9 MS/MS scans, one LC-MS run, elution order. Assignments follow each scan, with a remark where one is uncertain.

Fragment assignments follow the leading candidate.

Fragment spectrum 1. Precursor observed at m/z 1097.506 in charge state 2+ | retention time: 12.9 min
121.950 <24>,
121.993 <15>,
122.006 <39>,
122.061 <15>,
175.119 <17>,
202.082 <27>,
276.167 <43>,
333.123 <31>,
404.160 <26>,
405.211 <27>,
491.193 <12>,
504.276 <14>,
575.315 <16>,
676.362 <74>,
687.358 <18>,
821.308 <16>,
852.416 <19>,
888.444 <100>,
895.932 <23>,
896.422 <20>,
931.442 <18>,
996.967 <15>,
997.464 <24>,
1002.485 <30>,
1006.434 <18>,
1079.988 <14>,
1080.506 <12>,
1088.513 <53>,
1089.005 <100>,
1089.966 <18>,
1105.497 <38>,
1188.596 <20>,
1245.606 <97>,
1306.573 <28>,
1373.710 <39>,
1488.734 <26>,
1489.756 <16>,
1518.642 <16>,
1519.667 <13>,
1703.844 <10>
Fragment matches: y_1 +R 175.12, y_2 +T 276.17, y_3 +E 405.21, y_4 +V 504.28, y_5 +A 575.32, y_6 +T 676.36, y_8 +PD 888.44, y_9 +N 1002.49, y_11 +VS 1188.60, y_12 +G 1245.61, y_13 +K 1373.71, y_13²⁺ 687.36, y_14 +D 1488.73, y_16²⁺ +SQ 852.42, y_17²⁺ +S 895.93, y_18²⁺ +A 931.44, y_19²⁺ +M 996.97, b_2 +SN 202.08, b_3 +M 333.12, b_4 +A 404.16, b_5 +S 491.19, b_8 +SQD 821.31, b_10 +KG 1006.43, b_11 +V 1105.50, b_13 +SN 1306.57, b_15 +PD 1518.64, prec-H2O²⁺ 1088.51, prec-NH3²⁺ 1089.01, y_19²⁺+i 997.46
Potential peptides: {"SNMASSQDKGVSNPDTAVETR": "99%"}
Protein match: Secreted protein (Amuc_1986, B2UNT1)
Species: Akkermansia muciniphila

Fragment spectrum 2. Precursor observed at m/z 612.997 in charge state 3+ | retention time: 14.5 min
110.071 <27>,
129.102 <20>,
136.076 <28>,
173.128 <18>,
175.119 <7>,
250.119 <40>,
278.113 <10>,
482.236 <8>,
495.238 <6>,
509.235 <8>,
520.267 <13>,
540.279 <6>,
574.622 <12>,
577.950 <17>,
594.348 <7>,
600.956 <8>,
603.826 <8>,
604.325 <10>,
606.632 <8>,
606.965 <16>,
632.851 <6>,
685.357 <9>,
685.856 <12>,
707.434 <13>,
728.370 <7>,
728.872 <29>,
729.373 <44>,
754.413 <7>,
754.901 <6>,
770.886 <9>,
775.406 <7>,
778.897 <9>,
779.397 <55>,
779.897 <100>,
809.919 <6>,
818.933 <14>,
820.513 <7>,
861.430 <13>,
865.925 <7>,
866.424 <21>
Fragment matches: y_5 594.35, y_6 +I 707.43, y_7 +L 820.51, y_11²⁺ 632.85, y_13²⁺ +DK 754.41, y_14²⁺ +E 818.93, b_9²⁺ 509.24, y_1-H2O 129.10, y_14-H2O²⁺ 809.92, a_2 173.13, imm H 110.07, imm Y 136.08
Potential peptides: {"SLEDKGYSHLIGRPHK": "90%"}
Protein match: GDP-L-fucose synthase (fcl, B2URI8)
Species: Akkermansia muciniphila

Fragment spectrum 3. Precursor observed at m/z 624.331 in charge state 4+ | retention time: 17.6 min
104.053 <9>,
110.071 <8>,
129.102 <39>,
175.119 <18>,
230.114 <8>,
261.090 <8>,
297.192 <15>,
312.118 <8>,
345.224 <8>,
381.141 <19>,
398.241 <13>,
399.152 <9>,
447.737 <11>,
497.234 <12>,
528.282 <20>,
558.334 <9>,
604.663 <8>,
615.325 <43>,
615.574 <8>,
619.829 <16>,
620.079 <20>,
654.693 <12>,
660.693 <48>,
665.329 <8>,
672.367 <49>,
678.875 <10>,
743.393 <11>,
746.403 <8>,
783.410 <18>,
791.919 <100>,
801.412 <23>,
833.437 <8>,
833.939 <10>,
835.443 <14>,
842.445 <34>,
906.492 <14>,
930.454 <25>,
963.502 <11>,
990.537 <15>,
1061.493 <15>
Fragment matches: y_1 +R 175.12, y_10²⁺ 678.88, y_11²⁺ +E 743.39, y_12²⁺ +P 791.92, y_12³⁺ 528.28, y_13²⁺ +T 842.45, y_14²⁺ +K 906.49, y_14³⁺ 604.66, y_16²⁺ +PA 990.54, y_16³⁺ 660.69, y_19³⁺ +ASV 746.40, y_12-NH3²⁺ 783.41, y_13-H2O²⁺ 833.44, b_3-NH3 312.12, b_4-NH3 399.15, b_5-H2O 497.23, b_7-H2O 665.33, b_9-H2O²⁺ 447.74, a_2 230.11, prec-H2O⁴⁺ 619.83, prec-NH3⁴⁺ 620.08, int PAK 297.19, int PAKT 398.24, y_13-H2O²⁺+i 833.94
Potential peptides: {"QEASVPAKTPEELQQEELRRR": "90%"}
Protein match: Protein-export membrane protein SecG (Amuc_0746, B2UQ47)
Species: Akkermansia muciniphila
Probable co-eluting peptide: STMEEPTEGLR, 2+, precursor 625.29. Ions: y_3 345.22, y_6 672.37, y_7 801.41, y_8 930.45, y_9 1061.49

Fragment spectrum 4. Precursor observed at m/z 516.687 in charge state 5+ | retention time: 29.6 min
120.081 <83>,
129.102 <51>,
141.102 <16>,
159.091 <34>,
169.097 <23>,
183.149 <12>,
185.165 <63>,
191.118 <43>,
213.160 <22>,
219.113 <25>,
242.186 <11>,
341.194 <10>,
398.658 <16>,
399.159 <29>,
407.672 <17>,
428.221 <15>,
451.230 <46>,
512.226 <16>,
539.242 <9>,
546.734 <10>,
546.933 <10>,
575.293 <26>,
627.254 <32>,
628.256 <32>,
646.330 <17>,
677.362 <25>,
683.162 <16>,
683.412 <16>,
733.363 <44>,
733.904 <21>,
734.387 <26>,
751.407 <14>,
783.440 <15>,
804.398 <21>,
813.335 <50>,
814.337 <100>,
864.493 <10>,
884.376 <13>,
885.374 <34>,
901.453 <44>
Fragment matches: y_3 +HGK 341.19, y_4 +S 428.22, y_5 +F 575.29, y_6 +A 646.33, y_7 +S 733.36, y_8 +A 804.40, y_9 +P 901.45, y_9²⁺ 451.23, b_2 +LV 213.16, b_14²⁺ 783.44, y_1-H2O 129.10, a_2 185.17, imm F 120.08, imm W 159.09
Potential peptides: {"LVLKWEGPGLSKQEIPASAFSHGK": "90%"}
Protein match: Sulfatase (Amuc_0451, B2UNH7)
Species: Akkermansia muciniphila

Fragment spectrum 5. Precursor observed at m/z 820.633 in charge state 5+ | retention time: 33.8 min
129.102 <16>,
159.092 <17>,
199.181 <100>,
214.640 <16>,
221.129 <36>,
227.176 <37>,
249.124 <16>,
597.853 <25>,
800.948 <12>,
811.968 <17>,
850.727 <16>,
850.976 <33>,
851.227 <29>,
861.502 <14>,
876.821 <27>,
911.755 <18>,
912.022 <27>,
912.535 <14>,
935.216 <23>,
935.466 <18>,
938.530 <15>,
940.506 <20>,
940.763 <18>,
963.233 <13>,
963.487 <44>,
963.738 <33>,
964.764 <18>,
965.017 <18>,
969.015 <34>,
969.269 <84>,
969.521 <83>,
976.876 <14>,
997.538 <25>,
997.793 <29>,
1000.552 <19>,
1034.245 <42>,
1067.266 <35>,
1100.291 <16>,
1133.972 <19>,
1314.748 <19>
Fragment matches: y_3²⁺ +RPR 214.64, y_11²⁺ 597.85, y_15²⁺ 811.97, y_16²⁺ +V 861.50, y_17²⁺ +T 912.02, b_2 +IL 227.18, a_2 199.18, imm W 159.09
Potential peptides: {"ILDDGWTVVTADGKPSAHFEHTVIVTDGAPLIVTDRPR": "60%"}

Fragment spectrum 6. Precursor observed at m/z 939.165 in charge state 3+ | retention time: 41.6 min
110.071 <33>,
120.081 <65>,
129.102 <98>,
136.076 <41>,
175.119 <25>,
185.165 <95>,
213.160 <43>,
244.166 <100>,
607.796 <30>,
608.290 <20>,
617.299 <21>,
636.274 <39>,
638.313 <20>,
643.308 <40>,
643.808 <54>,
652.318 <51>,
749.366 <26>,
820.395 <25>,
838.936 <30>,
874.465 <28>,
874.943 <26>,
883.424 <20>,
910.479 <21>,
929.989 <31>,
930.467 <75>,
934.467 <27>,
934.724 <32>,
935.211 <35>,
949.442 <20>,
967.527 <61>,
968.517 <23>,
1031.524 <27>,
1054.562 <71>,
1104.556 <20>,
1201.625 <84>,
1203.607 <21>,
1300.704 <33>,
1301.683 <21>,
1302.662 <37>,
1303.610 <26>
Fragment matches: y_2 +PK 244.17, y_9 967.53, y_10 +S 1054.56, y_11 +F 1201.63, y_12 +V 1300.70, b_2 +VI 213.16, y_1-H2O 129.10, a_2 185.17, imm F 120.08, imm Y 136.08
Potential peptides: {"VIPTGDNKFSALNSAVFSGGSFIYVPK": "60%"}

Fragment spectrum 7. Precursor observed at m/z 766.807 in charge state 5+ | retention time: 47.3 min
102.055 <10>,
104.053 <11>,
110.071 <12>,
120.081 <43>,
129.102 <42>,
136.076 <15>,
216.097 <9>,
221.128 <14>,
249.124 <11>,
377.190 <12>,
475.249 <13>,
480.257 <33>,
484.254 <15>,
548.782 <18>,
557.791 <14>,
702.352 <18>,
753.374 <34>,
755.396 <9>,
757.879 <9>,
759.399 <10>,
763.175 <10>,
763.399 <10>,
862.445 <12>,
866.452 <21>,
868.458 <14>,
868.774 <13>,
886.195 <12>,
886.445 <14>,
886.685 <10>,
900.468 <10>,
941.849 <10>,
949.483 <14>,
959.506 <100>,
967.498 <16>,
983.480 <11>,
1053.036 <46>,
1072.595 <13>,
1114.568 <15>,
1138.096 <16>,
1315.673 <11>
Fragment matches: y_7 862.45, y_8 +P 959.51, y_8²⁺ 480.26, y_9 +L 1072.60, y_11 +NE 1315.67, y_19²⁺ 1053.04, y_19³⁺ 702.35, y_21²⁺ +GI 1138.10, y_24³⁺ +NTL 868.46, b_6 753.37, b_6²⁺ 377.19, b_7 +I 866.45, b_8 +T 967.50, b_8²⁺ 484.25, b_9 +F 1114.57, b_9²⁺ 557.79, y_1-H2O 129.10, b_8-H2O 949.48, b_8-H2O²⁺ 475.25, b_9-H2O²⁺ 548.78, prec-NH3⁵⁺ 763.40, int NT 216.10, int TF-CO 221.13, int TF 249.12, imm E 102.06, imm M 104.05, imm H 110.07, imm F 120.08
Potential peptides: {"KHQDMLITFLNTLGIPHDGNGIVNELPETLDKEK": "90%"}
Protein match: Uncharacterized protein (Amuc_0229, B2UMC3)
Species: Akkermansia muciniphila

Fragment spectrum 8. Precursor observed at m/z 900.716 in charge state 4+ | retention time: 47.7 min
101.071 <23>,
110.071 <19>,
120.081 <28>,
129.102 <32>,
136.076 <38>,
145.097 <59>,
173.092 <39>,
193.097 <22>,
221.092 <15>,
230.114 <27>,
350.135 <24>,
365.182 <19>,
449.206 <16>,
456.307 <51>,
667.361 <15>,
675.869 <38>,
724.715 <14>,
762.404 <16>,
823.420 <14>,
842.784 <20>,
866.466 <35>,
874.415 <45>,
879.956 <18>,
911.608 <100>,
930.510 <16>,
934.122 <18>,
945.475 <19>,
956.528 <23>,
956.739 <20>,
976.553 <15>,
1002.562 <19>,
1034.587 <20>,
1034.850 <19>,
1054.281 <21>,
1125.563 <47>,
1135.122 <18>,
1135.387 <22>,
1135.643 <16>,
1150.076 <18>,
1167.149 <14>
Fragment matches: y_21²⁺ 1125.56, b_7 823.42, b_12²⁺ 675.87, b_12-NH3²⁺ 667.36, a_1 101.07, imm H 110.07, imm F 120.08
Potential peptides: {"QRHDASKPLFGLPVGIAMLSLIEQDHMDGGPNR": "60%"}

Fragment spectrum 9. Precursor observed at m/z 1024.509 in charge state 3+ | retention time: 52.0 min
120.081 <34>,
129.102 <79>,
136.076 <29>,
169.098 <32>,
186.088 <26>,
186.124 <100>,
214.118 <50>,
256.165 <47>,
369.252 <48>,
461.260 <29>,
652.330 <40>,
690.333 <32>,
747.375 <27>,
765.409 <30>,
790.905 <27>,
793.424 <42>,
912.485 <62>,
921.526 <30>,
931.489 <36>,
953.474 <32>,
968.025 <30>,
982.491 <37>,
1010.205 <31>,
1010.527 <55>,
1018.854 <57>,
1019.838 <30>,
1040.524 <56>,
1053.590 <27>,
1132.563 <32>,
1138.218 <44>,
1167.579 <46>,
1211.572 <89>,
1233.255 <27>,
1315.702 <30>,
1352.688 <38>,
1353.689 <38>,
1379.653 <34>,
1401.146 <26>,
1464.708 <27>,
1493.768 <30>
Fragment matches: y_7 793.42, y_8 +K 921.53, y_8²⁺ 461.26, y_10 +MD 1167.58, y_12 +NA 1352.69, b_6 747.38, b_10 1211.57, b_12 +PA 1379.65, b_12²⁺ 690.33, prec-NH3³⁺ 1018.85, imm F 120.08, imm Y 136.08, y_12+i 1353.69
Potential peptides: {"ETVNRFYEATPAIVQNAMDKFAELTGR": "90%"}
Protein match: Pyruvate flavodoxin/ferredoxin oxidoreductase domain protein (Amuc_0799, B2UQ98)
Species: Akkermansia muciniphila

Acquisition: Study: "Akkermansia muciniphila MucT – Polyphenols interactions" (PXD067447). Organism of origin: Akkermansia muciniphila ATCC BAA-835. Recorded for this sample: strain: MucT (ATCC BAA-835); material: cells; medium: basal medium; treatment: vehicle control; time: 12 h. Protease: trypsin. For these measurements the instrument was Orbitrap Exploris 480 and fragmentation was done by HCD.